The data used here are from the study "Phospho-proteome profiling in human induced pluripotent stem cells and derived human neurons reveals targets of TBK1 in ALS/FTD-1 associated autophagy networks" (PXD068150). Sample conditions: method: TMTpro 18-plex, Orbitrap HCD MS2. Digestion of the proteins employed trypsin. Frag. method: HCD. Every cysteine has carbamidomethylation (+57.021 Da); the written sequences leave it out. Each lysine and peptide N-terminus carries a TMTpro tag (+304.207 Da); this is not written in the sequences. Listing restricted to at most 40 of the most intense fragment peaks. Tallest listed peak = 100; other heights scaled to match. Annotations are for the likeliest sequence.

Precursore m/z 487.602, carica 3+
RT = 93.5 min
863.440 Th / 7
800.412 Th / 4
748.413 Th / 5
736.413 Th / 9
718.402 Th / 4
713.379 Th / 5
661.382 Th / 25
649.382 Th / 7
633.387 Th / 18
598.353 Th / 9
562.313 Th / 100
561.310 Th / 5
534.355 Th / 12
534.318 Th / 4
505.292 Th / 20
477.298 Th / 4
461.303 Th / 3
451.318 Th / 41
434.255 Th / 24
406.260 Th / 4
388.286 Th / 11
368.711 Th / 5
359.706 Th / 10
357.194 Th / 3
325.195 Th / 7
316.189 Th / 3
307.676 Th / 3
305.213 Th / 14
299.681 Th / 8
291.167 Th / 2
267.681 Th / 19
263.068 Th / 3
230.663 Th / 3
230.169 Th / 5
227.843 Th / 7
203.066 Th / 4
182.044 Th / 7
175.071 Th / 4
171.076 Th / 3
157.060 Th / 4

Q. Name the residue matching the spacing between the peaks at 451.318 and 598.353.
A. For a gap of 147.035, the match is methionine (M) with oxidation, with residue mass 147.035.

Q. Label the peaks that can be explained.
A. 451.318 (y1 +K), 598.353 (y2 +M(+15.99)), 299.681 (y2^2), 713.379 (y3 +D), 357.194 (y3^2), 800.412 (y4 +S), 434.255 (b1 +E), 505.292 (b2 +A), 562.313 (b3 +G), 661.382 (b4 +V), 748.413 (b5 +S), 863.440 (b6 +D), 534.355 (y2-CH4SO), 267.681 (y2-CH4SO^2), 291.167 (y2-NH3^2), 649.382 (y3-CH4SO), 325.195 (y3-CH4SO^2), 736.413 (y4-CH4SO), 406.260 (a1), 477.298 (a2), 534.318 (a3), 633.387 (a4), 175.071 (int. SD-CO), 203.066 (int. SD), 263.068 (int. DM(+15.99)), 305.213 (cleaved tag)

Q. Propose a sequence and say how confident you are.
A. EAGVSDM(+15.99)K
Confidence: 99%
Also possible: none

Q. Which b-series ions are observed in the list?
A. b1, b2, b3, b4, b5 and b6.